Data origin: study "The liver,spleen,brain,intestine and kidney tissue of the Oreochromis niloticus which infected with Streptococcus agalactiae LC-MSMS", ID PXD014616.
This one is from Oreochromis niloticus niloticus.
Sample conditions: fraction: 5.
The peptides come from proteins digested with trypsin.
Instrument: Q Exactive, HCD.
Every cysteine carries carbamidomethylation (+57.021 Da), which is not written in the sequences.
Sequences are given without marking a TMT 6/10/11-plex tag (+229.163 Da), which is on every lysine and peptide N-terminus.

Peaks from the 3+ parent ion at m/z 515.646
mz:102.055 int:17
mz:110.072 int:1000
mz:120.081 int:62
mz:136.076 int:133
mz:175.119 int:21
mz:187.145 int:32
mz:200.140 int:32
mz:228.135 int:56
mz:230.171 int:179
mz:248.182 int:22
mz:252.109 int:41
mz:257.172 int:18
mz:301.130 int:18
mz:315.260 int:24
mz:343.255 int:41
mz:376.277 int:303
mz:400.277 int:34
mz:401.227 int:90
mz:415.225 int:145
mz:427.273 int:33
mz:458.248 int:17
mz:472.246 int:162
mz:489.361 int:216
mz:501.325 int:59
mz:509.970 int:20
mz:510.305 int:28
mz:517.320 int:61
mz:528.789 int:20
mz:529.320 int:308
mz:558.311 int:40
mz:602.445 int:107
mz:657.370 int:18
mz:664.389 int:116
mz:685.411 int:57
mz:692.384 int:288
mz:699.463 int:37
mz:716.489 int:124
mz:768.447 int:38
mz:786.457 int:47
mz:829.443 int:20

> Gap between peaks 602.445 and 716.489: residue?
The spacing comes out at 114.044. That corresponds to asparagine (N), residue mass 114.043.

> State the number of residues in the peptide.
The peptide is 9 residues long.

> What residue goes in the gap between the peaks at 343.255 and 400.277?
Taking the difference yields 57.022, in agreement with glycine (G), residue mass 57.021.

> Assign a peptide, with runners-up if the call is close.
LGEYHNLLK - high

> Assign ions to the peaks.
102.055 = immonium E; 110.072 = immonium H; 136.076 = immonium Y; 200.140 = internal NL-CO; 228.135 = internal NL; 230.171 = whole tag; 252.109 = internal HN; 301.130 = internal YH; 315.260 = a1+; 343.255 = b1+; 376.277 = y1+; 400.277 = b2+; 415.225 = b5++; 427.273 = y5++; 472.246 = b6++; 489.361 = y2+; 501.325 = a3+; 509.970 = precursor-NH3+++; 510.305 = precursor-NH3+++ isotope; 528.789 = b7++; 529.320 = b3+; 602.445 = y3+; 664.389 = a4+; 692.384 = b4+; 699.463 = y4-NH3+; 716.489 = y4+; 829.443 = b5+

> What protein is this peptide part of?
Glutathione S-transferase rho (LOC109194248, A0A669D7M4), residues 192 to 200 (other genes whose proteins hold it: 3).

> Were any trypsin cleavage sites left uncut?
No missed cleavages.